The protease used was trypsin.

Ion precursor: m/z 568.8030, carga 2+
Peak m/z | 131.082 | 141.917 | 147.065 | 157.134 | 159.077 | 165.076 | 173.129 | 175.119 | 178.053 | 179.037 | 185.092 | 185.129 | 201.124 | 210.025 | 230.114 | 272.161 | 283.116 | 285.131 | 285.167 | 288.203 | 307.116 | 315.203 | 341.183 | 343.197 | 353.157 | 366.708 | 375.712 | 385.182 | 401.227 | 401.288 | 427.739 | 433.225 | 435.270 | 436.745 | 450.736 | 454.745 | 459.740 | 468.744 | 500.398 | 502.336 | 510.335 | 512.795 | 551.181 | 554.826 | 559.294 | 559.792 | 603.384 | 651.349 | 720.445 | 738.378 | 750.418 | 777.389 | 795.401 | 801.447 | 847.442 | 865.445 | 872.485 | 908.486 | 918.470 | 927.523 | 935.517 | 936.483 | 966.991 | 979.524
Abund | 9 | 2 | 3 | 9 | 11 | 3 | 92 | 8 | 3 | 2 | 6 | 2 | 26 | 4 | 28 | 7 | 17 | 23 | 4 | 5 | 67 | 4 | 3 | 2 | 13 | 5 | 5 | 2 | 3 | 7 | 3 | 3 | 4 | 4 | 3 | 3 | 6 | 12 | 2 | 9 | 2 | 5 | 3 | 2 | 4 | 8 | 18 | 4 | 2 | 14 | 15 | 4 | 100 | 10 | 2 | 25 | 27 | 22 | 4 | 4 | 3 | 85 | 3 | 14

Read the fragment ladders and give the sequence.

The neutral mass is 1135.591 Da for the 2+ precursor at m/z 568.8030.

The y series is read from the C-terminus and starts from water plus a proton (19.018):
y1 175.119: +156.101 = R
y2 288.203: +113.084 = L/I
y3 401.288: +113.085 = L/I
y4 502.336: +101.048 = T
y5 603.384: +101.048 = T
y6 750.418: +147.034 = M(+15.99)
y7 865.445: +115.027 = D
y8 936.483: +71.038 = A
Delta (MH+ - last y): 200.12 = a gap consistent with L/I + S, or T + V

Reading from the N-terminal end, the b series starts at a proton (1.007):
b2 201.124: +200.117 = a gap consistent with L/I + S, or T + V
b3 272.161: +71.037 = A

Result: <200.117>ADM[Oxidation]TTLLR, incomplete where a mass is shown. Leu and Ile weigh the same, so both are written L.

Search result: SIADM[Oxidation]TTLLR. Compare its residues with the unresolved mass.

200.117: SI, 200.116 by calculation
Whole peptide: calculated 1135.591 Da, measured 1135.591.

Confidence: 99%
Assignments: 173.129 = a2+, 936.483 = y8+, 872.485 = y8-CH4SO+, 201.124 = b2+, 865.445 = y7+, 603.384 = y5+, 750.418 = y6+, 468.744 = y8++, 801.447 = y7-CH4SO+, 502.336 = y4+, 157.134 = int IA-CO, 175.119 = y1+, 559.792 = precursor-H2O++, 272.161 = b3+, 401.288 = y3+, 459.740 = y8-H2O++, 366.708 = y6-H2O++, 375.712 = y6++, 288.203 = y2+, 436.745 = y8-CH4SO++, 918.470 = y8-H2O+, 401.227 = y7-CH4SO++, 433.225 = y7++, 847.442 = y7-H2O+, 185.129 = int IA
Probably mixed in: SAAIGSSELFR, charge 2, m/z 569.30; its peaks: 159.077 = b2+, 230.114 = b3+, 343.197 = b4+, 435.270 = y3+, 651.349 = y5+, 738.378 = y6+, 795.401 = y7+, 908.486 = y8+, 979.524 = y9+